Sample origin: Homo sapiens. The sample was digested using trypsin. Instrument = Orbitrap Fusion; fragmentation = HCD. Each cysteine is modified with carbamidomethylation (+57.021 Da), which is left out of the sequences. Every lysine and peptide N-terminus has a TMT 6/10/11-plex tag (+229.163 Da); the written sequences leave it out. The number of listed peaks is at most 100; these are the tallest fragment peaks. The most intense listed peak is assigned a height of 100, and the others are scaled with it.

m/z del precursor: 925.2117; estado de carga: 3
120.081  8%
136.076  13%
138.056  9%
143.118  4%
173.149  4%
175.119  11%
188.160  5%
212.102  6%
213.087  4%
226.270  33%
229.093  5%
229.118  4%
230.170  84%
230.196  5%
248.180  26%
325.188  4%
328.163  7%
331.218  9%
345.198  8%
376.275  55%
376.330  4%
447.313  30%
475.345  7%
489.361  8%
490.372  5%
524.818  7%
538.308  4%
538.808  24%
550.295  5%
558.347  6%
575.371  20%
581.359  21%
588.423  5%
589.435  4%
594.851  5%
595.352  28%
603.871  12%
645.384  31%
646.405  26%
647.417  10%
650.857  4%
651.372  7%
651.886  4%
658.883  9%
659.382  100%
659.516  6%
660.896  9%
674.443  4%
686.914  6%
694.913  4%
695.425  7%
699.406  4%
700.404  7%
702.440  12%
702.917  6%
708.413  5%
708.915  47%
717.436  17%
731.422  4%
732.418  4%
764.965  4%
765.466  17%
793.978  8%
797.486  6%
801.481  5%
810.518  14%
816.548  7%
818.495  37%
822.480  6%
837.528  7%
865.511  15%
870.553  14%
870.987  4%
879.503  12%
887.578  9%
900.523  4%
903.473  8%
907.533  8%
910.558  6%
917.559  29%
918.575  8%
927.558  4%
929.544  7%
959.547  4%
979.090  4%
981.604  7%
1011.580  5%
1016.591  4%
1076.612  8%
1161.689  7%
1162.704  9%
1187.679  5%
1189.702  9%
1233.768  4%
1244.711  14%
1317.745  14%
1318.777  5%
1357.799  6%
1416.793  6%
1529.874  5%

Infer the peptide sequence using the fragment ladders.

The precursor m/z of 925.2117 at charge 3+ translates to a neutral mass of 2772.613 Da.

From the C-terminus, the y series, with water plus one proton (19.018) as its origin:
y1 376.275: +357.257 = K(+229.16)
y2 447.313: +71.038 = A
y3 575.371: +128.058 = Q
y4 646.405: +71.034 = A
y5 717.436: +71.031 = A
y6 818.495: +101.059 = T
y7 917.559: +99.064 = V
y? 1187.679: +270.120 = a gap of unknown composition
y? 1244.711: +57.032 = G
y? 1357.799: +113.088 = L/I
Mass difference, last y ion to MH+: 1415.82 = a gap of unknown composition

In the b series, reading runs from the N-terminus and begins at a proton (1.007):
b1 345.198: +344.191 = D with the terminal +229.16
b3 865.511: +520.313 = possibly K(+229.16) + Y (order not shown)
b5 1076.612: +211.101 = possibly N + P (order not shown)
b6 1189.702: +113.090 = L/I
b7 1317.745: +128.043 = Q

Joining the ladders at b 1317.745 and y 1357.799: 99.08 = V

These singly charged ions give only part of the sequence: D[gap 520.313][gap 211.101]LQVLG[gap 270.120]VTAAQAK. Mass does not tell L from I, so L stands for either.

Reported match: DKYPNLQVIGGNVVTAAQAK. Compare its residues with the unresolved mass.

520.313 Da is K(tmt)Y, whose residues add up to 520.321.
211.101 Da is PN, whose residues add up to 211.096.
270.120 Da is GNV, whose residues add up to 270.133.
Total: 2772.611 Da calculated, 2772.613 Da from the precursor.

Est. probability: 99%
Explained peaks: y1 at 376.275, y2 at 447.313, y3 at 575.371, y4 at 646.405, y5 at 717.436, y6 at 818.495, y7 at 917.559, y10 at 1187.679, y11 at 1244.711, y12 at 1357.799, b1 at 345.198, b3 at 865.511, b5 at 1076.612, b5++ at 538.808, b6 at 1189.702, b6++ at 595.352, b7 at 1317.745, b7++ at 659.382, b8++ at 708.915, b9++ at 765.466, b10++ at 793.978, b11++ at 822.480, b12++ at 879.503, y3-NH3 at 558.347, y6-NH3 at 801.481, y7-NH3 at 900.523, b7-NH3++ at 650.857, b8-NH3++ at 700.404, b12-NH3++ at 870.987, a3 at 837.528, internal-PN at 212.102, internal-GGN at 229.093, internal-PNL at 325.188, internal-GGNV at 328.163, internal-KYPN at 732.418, immonium Y at 136.076, whole tag at 230.170